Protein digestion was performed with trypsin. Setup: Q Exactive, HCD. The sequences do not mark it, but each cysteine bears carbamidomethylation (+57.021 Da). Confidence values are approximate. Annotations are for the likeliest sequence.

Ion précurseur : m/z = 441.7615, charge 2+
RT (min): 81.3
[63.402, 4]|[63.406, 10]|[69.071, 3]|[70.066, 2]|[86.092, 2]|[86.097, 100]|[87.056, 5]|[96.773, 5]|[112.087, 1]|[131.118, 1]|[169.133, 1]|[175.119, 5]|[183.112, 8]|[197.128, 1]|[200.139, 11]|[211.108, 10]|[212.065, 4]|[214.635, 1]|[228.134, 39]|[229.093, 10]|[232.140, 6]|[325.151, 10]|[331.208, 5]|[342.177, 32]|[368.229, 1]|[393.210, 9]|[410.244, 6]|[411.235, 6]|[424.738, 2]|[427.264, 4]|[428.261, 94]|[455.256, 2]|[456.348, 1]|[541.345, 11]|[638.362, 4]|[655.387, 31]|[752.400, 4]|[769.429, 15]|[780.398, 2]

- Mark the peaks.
    175.119 y1 +R
  232.140 y2 +G
  331.208 y3 +V
  428.261 y4 +P
  214.635 y4²⁺
  541.345 y5 +L
  655.387 y6 +N
  769.429 y7 +N
  228.134 b2 +IN
  342.177 b3 +N
  455.256 b4 +L
  411.235 y4-NH3
  638.362 y6-NH3
  752.400 y7-NH3
  211.108 b2-NH3
  325.151 b3-NH3
  200.139 a2
  427.264 a4
  169.133 internal PV-CO
  197.128 internal PV
  229.093 internal NN
  70.066 imm(P)
  86.097 imm(L/I)
  87.056 imm(N)
  112.087 imm(R-NH3)

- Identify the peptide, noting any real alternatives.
  INNLPVGR
Probability: 0.99

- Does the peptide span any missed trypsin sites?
  Zero missed sites.

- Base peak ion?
  Identity of m/z 86.097: imm(L/I) - the immonium ion of leucine or isoleucine.